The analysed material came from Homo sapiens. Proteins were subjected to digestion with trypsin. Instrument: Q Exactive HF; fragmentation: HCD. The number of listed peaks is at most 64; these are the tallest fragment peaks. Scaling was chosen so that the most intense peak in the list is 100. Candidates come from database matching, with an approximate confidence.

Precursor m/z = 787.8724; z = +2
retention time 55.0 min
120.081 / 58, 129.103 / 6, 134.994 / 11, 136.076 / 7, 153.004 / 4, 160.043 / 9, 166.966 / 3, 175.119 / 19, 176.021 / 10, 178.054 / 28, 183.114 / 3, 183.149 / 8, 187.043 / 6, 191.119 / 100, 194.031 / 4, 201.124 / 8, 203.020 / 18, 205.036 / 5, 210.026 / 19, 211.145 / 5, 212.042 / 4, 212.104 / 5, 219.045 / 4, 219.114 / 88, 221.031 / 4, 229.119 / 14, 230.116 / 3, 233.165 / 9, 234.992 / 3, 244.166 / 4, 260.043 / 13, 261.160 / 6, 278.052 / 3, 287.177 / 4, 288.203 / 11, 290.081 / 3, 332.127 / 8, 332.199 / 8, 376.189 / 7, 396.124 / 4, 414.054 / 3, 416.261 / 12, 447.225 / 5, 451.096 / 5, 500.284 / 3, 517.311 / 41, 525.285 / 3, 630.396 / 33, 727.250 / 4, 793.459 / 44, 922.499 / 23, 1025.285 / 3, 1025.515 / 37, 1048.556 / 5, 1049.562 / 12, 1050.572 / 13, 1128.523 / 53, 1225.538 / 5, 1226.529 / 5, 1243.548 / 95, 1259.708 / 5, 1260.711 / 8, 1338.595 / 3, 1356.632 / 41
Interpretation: AFLDCCEYITQLR (99%)
Chemical formula: C69H107N17O21S2
Theoretical neutral mass: 1573.7269 Da
Precursor error: +2.1 ppm
Share of listed intensity explained: 76%
Bond coverage: 11 of 12
Species: Bos taurus
Precursor neutral mass: 1573.730 Da
Fragment matches:
Imm-F 120.081
Imm-Y 136.076
y1 175.119
a2 191.119
internal LD-CO 201.124
internal TQ-H2O 212.104
internal DC 219.045
b2 219.114
internal LD 229.119
internal TQ 230.116
internal FL-CO 233.165
internal FL 261.160
y2 288.203
internal LDC 332.127
b3 332.199
internal FLD 376.189
internal CEY 396.124
y3 416.261
b4 447.225
internal DCCE 451.096
y4-NH3 500.284
y4 517.311
y5 630.396
y6 793.459
y7 922.499
y8 1025.515
y9 1128.523
y10-H2O 1225.538
y10-NH3 1226.529
y10 1243.548
y11 1356.632